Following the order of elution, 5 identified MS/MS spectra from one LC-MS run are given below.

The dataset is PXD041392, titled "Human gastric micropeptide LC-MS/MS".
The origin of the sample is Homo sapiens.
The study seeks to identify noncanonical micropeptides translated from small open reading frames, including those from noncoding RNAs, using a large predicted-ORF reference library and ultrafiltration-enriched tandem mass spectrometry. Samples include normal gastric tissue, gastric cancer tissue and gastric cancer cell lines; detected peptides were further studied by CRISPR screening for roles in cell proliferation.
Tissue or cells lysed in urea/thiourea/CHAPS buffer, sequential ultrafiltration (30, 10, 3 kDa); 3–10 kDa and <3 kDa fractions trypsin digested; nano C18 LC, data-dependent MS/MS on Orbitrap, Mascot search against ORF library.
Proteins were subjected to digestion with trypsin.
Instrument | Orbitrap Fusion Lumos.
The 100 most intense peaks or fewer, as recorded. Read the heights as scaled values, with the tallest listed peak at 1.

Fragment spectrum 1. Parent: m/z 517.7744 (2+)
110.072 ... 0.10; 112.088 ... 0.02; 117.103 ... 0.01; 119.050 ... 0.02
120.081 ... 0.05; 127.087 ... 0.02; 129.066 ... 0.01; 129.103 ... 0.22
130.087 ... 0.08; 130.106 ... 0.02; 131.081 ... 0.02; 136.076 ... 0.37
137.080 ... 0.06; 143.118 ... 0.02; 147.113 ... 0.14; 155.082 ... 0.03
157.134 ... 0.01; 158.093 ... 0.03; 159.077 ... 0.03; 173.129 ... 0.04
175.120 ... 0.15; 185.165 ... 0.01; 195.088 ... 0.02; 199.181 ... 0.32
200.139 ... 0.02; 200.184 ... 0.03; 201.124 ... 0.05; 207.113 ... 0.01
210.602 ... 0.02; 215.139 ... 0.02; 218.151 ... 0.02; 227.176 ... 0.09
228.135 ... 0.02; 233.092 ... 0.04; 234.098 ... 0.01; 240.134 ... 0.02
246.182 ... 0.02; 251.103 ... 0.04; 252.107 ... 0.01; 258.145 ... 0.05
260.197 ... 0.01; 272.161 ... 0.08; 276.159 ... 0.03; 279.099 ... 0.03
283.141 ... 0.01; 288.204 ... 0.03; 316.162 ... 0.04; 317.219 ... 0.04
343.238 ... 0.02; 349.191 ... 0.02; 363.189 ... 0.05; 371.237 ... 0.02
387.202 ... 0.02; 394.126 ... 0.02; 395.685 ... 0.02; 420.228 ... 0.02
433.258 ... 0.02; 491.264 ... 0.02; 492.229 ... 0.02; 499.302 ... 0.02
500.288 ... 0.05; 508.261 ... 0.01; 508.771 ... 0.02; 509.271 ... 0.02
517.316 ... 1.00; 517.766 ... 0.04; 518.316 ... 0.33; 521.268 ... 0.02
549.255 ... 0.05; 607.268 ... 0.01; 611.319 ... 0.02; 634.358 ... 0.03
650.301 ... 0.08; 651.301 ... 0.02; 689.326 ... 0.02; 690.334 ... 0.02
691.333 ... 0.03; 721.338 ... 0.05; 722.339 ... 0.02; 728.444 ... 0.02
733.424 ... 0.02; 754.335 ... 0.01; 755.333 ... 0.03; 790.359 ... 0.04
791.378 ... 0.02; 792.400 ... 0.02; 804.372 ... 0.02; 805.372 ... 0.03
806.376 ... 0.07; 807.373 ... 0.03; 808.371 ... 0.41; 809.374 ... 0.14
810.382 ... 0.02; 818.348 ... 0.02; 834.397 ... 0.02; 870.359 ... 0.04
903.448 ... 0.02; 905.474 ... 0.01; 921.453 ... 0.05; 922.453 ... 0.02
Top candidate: LLSATGESEK
Chance of being right: 99%
Marked peaks: 129.103 y1-H2O, 130.087 y1-NH3, 130.106 y1-H2O iso1, 147.113 y1, 199.181 a2, 200.184 a2 iso1, 227.176 b2, 258.145 y2-H2O, 272.161 int(LSA), 276.159 y2, 363.189 y3, 395.685 y8-H2O++, 492.229 y4, 508.771 precursor-H2O++, 509.271 precursor-H2O++ iso1, 549.255 y5, 650.301 y6, 651.301 y6 iso1, 721.338 y7, 722.339 y7 iso1, 790.359 y8-H2O, 808.371 y8, 809.374 y8 iso1, 810.382 y8 iso2, 903.448 y9-H2O, 921.453 y9, 922.453 y9 iso1

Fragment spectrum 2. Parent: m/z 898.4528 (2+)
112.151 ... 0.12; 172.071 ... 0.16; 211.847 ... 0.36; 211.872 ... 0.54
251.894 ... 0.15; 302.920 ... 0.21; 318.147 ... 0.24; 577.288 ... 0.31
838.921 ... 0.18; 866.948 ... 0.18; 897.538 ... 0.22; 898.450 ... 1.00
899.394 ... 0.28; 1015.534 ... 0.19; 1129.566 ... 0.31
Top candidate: GLM[Oxidation]YSVNPNKVDDLSK
Chance of being right: 90%
Marked peaks: 318.147 b3, 577.288 y5, 898.450 precursor++, 1015.534 y9, 1129.566 y10

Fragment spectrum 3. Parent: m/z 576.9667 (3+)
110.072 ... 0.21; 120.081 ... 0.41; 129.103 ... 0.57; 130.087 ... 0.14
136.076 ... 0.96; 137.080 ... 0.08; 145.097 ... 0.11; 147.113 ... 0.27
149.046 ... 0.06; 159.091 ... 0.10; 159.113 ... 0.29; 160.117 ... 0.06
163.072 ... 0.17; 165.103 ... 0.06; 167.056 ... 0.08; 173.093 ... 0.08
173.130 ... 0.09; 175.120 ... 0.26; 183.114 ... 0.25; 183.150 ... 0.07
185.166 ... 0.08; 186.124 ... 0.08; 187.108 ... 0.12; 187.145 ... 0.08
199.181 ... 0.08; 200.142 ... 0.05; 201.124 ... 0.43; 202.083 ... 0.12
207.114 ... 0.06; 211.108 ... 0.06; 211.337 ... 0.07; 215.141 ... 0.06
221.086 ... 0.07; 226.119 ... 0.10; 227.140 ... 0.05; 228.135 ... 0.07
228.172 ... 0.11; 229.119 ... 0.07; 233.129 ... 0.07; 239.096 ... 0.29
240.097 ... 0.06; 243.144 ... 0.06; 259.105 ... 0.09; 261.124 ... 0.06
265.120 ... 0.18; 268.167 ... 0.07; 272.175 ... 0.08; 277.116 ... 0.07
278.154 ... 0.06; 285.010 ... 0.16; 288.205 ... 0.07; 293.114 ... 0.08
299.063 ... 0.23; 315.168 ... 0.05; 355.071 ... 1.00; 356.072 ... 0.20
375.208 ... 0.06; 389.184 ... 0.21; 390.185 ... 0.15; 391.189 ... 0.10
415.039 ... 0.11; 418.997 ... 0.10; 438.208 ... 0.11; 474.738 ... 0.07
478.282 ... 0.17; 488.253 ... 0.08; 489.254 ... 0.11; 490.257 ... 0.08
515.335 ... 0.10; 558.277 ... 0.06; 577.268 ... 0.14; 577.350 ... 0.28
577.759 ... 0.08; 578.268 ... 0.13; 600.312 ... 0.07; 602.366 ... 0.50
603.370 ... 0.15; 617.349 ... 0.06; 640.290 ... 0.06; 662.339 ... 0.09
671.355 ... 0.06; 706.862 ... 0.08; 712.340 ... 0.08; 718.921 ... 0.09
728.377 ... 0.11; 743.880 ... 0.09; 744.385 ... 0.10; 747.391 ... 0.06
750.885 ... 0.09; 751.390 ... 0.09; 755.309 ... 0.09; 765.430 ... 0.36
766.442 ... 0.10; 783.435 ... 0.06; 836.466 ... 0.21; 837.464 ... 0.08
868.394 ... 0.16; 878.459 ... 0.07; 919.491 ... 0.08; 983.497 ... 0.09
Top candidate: EVNKFQM[Oxidation]AYSNLLR
Chance of being right: 99%
Marked peaks: 120.081 immonium F, 136.076 immonium Y, 137.080 immonium Y iso1, 175.120 y1, 201.124 a2, 211.108 b2-H2O, 229.119 b2, 288.205 y2, 315.168 a3, 438.208 b7-H2O++, 515.335 y4, 600.312 b5-H2O, 602.366 y5, 603.370 y5 iso1, 712.340 b12-H2O++, 728.377 b6-H2O, 750.885 y12++, 751.390 y12++ iso1, 765.430 y6, 836.466 y7, 837.464 y7 iso1, 983.497 y8

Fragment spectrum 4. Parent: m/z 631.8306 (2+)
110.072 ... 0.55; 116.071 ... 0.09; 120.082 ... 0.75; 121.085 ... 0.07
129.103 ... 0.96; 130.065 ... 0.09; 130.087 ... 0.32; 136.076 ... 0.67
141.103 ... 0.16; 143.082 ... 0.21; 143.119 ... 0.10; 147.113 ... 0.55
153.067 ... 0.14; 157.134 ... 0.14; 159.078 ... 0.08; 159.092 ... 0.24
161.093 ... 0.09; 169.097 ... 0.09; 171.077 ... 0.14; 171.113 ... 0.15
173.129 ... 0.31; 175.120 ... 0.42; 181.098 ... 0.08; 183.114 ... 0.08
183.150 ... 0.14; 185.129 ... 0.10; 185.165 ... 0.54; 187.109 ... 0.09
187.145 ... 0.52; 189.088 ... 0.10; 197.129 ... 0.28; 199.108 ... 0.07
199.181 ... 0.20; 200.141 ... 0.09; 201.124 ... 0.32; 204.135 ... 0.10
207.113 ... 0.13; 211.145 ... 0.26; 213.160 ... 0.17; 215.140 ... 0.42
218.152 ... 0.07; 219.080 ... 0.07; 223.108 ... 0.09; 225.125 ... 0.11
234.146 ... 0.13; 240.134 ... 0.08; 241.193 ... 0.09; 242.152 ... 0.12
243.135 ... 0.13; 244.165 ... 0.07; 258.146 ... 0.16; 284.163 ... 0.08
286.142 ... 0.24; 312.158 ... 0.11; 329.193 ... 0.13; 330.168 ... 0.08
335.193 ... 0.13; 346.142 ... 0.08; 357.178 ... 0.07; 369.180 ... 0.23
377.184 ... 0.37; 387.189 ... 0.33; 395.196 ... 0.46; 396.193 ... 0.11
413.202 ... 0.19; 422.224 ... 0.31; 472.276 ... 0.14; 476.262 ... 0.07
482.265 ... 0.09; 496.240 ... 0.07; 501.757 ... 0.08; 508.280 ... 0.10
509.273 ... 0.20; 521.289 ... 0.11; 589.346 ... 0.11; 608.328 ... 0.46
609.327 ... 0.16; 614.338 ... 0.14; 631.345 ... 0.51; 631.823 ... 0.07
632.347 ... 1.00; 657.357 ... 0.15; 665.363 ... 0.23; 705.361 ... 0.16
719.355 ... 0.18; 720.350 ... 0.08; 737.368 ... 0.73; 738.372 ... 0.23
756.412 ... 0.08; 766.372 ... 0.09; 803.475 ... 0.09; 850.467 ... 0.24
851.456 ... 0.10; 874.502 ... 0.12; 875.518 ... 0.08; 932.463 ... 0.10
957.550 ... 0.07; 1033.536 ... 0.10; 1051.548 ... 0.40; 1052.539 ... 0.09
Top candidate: [Gln->pyro-Glu]-QISTLESVSTSK
Chance of being right: 99%
Marked peaks: 129.103 y1-H2O, 130.087 y1-NH3, 147.113 y1, 197.129 a2, 207.113 b2-H2O, 225.125 b2, 234.146 y2, 284.163 a3, 312.158 b3, 330.168 int(LES), 335.193 y3, 369.180 y7++, 395.196 b4-H2O, 413.202 b4, 422.224 y4, 476.262 y9++, 508.280 b5-H2O, 521.289 y5, 608.328 y6, 609.327 y6 iso1, 719.355 y7-H2O, 737.368 y7, 738.372 y7 iso1, 850.467 y8

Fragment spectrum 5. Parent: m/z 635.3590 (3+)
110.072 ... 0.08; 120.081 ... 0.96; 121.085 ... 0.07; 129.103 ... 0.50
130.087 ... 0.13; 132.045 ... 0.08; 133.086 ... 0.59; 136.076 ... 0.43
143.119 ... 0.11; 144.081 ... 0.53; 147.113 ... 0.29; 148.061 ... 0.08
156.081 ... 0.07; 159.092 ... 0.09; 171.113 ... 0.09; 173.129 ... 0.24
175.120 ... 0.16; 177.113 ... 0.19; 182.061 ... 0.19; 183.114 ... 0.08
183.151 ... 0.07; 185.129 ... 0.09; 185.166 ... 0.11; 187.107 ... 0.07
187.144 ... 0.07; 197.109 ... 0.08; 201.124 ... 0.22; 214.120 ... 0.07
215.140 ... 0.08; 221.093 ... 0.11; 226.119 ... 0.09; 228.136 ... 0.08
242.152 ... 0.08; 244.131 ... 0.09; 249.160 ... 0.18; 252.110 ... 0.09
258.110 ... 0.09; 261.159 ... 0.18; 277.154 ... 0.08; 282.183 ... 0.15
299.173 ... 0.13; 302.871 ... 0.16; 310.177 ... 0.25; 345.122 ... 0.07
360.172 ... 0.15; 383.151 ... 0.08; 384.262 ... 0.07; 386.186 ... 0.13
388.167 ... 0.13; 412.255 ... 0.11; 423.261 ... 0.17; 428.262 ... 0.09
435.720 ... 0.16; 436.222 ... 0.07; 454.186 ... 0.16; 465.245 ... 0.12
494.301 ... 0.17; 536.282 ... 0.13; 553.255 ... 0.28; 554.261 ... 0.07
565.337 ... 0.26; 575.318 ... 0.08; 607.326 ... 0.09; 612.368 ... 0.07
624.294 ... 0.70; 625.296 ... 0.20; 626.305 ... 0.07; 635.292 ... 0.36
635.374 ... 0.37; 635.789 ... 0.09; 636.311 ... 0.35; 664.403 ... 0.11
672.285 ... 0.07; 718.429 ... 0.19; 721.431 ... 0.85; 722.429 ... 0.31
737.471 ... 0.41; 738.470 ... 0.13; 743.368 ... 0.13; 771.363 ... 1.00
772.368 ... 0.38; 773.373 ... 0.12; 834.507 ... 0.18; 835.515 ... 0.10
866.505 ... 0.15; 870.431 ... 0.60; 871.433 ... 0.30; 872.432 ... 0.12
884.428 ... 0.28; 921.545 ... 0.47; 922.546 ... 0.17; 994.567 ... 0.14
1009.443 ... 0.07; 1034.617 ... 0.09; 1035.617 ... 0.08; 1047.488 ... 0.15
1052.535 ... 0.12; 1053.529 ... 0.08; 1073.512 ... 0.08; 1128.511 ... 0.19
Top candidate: NHMAVAFVLSLGVAALYK
Chance of being right: 99%
Marked peaks: 110.072 immonium H, 120.081 immonium F, 121.085 immonium F iso1, 129.103 y1-H2O, 130.087 y1-NH3, 136.076 immonium Y, 143.119 int(AV-CO), 147.113 y1, 171.113 int(AV), 173.129 int(LS-CO), 183.114 int(LS-H2O), 185.129 int(AL), 201.124 int(LS), 228.136 int(GVA), 242.152 int(AVA), 249.160 int(LY-CO), 252.110 b2, 277.154 int(LY), 299.173 int(GVAA), 310.177 y2, 383.151 b3, 386.186 b7++, 423.261 y3, 435.720 b8++, 436.222 b8++ iso1, 454.186 b4, 494.301 y4, 553.255 b5, 554.261 b5 iso1, 565.337 y5, 624.294 b6, 625.296 b6 iso1, 626.305 b6 iso2, 664.403 y6, 721.431 y7, 722.429 y7 iso1, 743.368 a7, 771.363 b7, 772.368 b7 iso1, 773.373 b7 iso2, 834.507 y8, 835.515 y8 iso1, 870.431 b8, 871.433 b8 iso1, 872.432 b8 iso2, 921.545 y9, 922.546 y9 iso1, 1034.617 y10, 1035.617 y10 iso1, 1052.535 b10-H2O, 1053.529 b10-H2O iso1